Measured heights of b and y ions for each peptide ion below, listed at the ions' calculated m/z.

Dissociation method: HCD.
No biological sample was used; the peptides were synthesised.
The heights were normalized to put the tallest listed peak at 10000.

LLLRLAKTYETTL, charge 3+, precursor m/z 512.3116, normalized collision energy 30
132.10|10000 [y1]
227.18|2900 [b2]
233.15|3301 [y2]
334.20|300 [y3]
455.32|600 [b8++]
496.36|800 [b4]
536.85|600 [b9++]
601.37|1300 [b10++]
609.44|1000 [b5]
651.89|1801 [b11++]
654.88|2400 [y11++]
680.48|4500 [b6]
702.42|2000 [b12++]
711.42|1100 [y12++]
808.58|1600 [b7]
909.62|1400 [b8]
1201.73|400 [b10]

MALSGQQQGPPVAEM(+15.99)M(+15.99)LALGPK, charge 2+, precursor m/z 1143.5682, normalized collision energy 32
147.11|714 [y1]
203.08|4490 [b2]
244.17|3164 [y2]
301.19|10000 [y3]
316.17|3264 [b3]
403.20|1938 [b4]
414.27|5508 [y4]
460.22|1122 [b5]
485.31|4387 [y5]
588.28|3469 [b6]
598.39|1531 [y6]
693.36|3572 [y13++]
716.34|3774 [b7]
721.87|510 [y14++]
745.43|1428 [y7]
844.40|2245 [b8]
849.93|408 [y16++]
892.46|1428 [y8]
901.42|3264 [b9]
985.99|408 [y19++]
998.47|408 [b10]
1021.51|2347 [y9]
1092.54|4897 [y10]
1194.59|816 [b12]
1265.63|408 [b13]
1288.66|2041 [y12]
1385.72|7754 [y13]
1442.74|6431 [y14]
1570.80|1735 [y15]
1698.86|612 [y16]

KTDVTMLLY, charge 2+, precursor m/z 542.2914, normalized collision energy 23
182.08|10000 [y1]
295.17|4099 [y2]
338.67|200 [b6++]
395.21|2300 [b7++]
408.25|300 [y3]
444.25|600 [b4]
451.75|1300 [b8++]
539.29|100 [y4]
545.29|300 [b5]
640.34|200 [y5]
676.33|2200 [b6]
789.42|9399 [b7]
902.50|8799 [b8]